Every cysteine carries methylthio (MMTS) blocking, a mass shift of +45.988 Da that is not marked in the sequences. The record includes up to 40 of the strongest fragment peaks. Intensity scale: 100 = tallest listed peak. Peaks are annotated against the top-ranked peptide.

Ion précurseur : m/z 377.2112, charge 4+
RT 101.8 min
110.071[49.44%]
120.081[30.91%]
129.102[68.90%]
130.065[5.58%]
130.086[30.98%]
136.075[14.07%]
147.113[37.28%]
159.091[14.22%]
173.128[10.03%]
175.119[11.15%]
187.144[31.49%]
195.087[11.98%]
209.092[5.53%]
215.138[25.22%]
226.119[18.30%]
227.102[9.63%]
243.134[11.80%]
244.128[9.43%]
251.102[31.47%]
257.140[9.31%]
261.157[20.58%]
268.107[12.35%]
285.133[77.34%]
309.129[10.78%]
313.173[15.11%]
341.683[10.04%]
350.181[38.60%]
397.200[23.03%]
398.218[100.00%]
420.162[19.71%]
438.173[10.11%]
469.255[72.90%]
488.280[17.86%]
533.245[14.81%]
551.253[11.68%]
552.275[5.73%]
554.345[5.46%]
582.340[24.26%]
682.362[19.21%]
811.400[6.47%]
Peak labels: 110.071: immonium H, 120.081: immonium F, 129.102: y(1)-H2O, 130.086: y(1)-NH3, 147.113: y(1), 195.087: internal GH, 215.138: internal LE-CO, 243.134: internal LE, 244.128: y(2)-NH3, 257.140: a(2), 261.157: y(2), 285.133: b(2), 309.129: internal GHN, 313.173: y(5)^2, 341.683: y(6)^2, 397.200: y(7)-H2O^2, 398.218: b(3), 438.173: internal EGHN, 469.255: b(4), 488.280: y(4), 554.345: a(5), 582.340: b(5), 682.362: y(6), 811.400: y(7)
Rank 1: FHLAILEGHNINK
P(correct): 99%
Modified residues: none; Chemical formula: C69H108N20O18; Monoisotopic mass: 1504.8150 Da; Cleavages seen: 10 of 12; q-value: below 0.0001; Protein: Methionine--tRNA ligase, cytoplasmic (MES1, P00958); Residues: 714-726; Organism: Saccharomyces cerevisiae; Residues the ladder does not order: F1-H2, N10-I11

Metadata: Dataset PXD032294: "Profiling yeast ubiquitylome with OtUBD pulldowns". The sample originates from Saccharomyces cerevisiae. Cleavage enzyme: trypsin. Tandem mass spectra were obtained on Q Exactive.